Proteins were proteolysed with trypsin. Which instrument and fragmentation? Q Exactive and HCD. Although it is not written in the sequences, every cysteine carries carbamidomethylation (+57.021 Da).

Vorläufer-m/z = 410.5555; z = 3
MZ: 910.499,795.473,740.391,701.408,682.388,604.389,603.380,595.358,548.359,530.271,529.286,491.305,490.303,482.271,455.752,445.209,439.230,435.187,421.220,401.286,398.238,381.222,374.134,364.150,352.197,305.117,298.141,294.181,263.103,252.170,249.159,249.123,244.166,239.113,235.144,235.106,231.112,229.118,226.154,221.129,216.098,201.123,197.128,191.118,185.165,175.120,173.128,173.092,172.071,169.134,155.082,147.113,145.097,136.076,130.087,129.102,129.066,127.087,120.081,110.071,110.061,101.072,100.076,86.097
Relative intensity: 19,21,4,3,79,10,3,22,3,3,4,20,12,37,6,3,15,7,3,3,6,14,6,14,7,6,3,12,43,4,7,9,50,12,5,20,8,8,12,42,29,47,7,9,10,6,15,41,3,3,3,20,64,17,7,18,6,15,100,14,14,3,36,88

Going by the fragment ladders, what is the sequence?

In neutral form, the 3+ precursor at m/z 410.5555 has a mass of 1228.645 Da.

y series read C-terminus first; origin at water plus a proton (19.018):
y1 147.113: +128.095 = K
y2 244.166: +97.053 = P
y3 381.222: +137.056 = H
y4 482.271: +101.049 = T
y5 595.358: +113.087 = L/I
y6 682.388: +87.030 = S
y7 795.473: +113.085 = L/I
y8 910.499: +115.026 = D
From the final y ion to the full peptide (MH+): 319.15 = possibly R + Y

b series from the N-terminal end, starting value H+ (1.007):
b2 173.092: +172.085 = possibly A + T
b4 435.187: +262.095 = possibly D + F, or M + M

Joining the ladders at b 173.092 and y 910.499: 147.07 = F

From these steps alone: (172.085 Da)FDLSLTHPK. Leu and Ile weigh the same, so both are written L.

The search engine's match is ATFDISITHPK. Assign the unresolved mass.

- AT: calculated 172.085, observed 172.085
The peptide's calculated mass is 1228.645 Da.

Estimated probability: 0.99
Peak labels: 86.097 Imm-L/I, 110.071 Imm-H, 120.081 Imm-F, 129.102 y1-H2O, 130.087 y1-NH3, 145.097 a2, 147.113 y1, 155.082 b2-H2O, 173.092 b2, 173.128 internal-IS-CO, 191.118 y3^2, 201.123 internal-IS, 221.129 internal-TF-CO, 226.154 y2-H2O, 229.118 internal-DI, 231.112 internal-TF-H2O, 235.106 internal-FD-CO, 239.113 internal-TH, 244.166 y2, 249.123 internal-TF, 263.103 internal-FD, 352.197 internal-ITH, 364.150 internal-TFD, 381.222 y3, 398.238 y7^2, 435.187 b4, 439.230 internal-SITH, 455.752 y8^2, 482.271 y4, 529.286 y9^2, 595.358 y5, 682.388 y6, 795.473 y7, 910.499 y8